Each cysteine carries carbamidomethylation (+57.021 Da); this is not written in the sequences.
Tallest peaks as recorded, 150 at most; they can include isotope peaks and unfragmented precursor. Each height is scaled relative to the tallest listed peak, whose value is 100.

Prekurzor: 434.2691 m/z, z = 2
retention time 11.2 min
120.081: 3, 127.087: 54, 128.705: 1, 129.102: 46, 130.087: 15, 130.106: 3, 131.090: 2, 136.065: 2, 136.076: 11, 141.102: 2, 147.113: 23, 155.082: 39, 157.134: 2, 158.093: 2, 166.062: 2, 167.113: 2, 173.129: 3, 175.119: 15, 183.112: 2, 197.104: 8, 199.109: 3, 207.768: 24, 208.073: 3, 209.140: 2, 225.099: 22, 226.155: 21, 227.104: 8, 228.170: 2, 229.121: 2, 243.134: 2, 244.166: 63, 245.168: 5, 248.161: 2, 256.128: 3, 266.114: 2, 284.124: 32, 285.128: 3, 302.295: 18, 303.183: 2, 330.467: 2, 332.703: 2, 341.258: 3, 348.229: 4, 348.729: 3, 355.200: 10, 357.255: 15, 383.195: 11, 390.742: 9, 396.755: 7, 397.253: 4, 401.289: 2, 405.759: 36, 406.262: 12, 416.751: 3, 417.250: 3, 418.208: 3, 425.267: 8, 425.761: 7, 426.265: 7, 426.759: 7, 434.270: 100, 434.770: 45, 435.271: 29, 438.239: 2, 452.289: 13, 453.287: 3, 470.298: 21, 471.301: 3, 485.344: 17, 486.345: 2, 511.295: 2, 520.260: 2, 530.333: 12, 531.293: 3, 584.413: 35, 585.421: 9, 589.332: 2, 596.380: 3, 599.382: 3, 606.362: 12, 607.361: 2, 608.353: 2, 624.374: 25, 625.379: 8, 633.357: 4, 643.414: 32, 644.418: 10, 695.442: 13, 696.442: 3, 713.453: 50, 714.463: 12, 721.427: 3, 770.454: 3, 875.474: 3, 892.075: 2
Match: GPEVKLPK (99%)
Precursor mass error: +1.3 ppm
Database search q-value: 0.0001
Species: Homo sapiens
Measured neutral mass: 866.524 Da
Peaks accounted for: a2 (127.087); y1-H2O (129.102); y1-NH3 (130.087); y1-H2O isotope (130.106); y1-NH3 isotope (131.090); y1 (147.113); b2 (155.082); internal PE-CO (199.109); y2-H2O (226.155); internal PE (227.104); internal VK (228.170); internal EV (229.121); y2 (244.166); y2 isotope (245.168); a3 (256.128); b3-H2O (266.114); b3 (284.124); b3 isotope (285.128); internal VKL (341.258); y6-H2O++ (348.229); y6-H2O++ isotope (348.729); a4 (355.200); y3 (357.255); b4 (383.195); y7-H2O++ (396.755); y7-H2O++ isotope (397.253); y7++ (405.759); y7++ isotope (406.262); precursor-H2O++ (425.267); precursor-NH3++ (425.761); precursor++ (434.270); precursor++ isotope (434.770); precursor++ 2nd isotope (435.271); internal EVKL (470.298); internal EVKL isotope (471.301); y4 (485.344); y4 isotope (486.345); b5 (511.295); y5 (584.413); y5 isotope (585.421); a6 (596.380); b6-H2O (606.362); b6-H2O isotope (607.361); b6 (624.374); b6 isotope (625.379); y6-H2O (695.442); y6-H2O isotope (696.442); y6 (713.453); y6 isotope (714.463); b7 (721.427)

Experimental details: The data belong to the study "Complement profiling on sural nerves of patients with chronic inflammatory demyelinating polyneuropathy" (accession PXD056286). The sample originates from Homo sapiens. Experimental condition: material: sural nerve. The proteins underwent trypsin digestion. Instrument and fragmentation method: Q Exactive HF, HCD.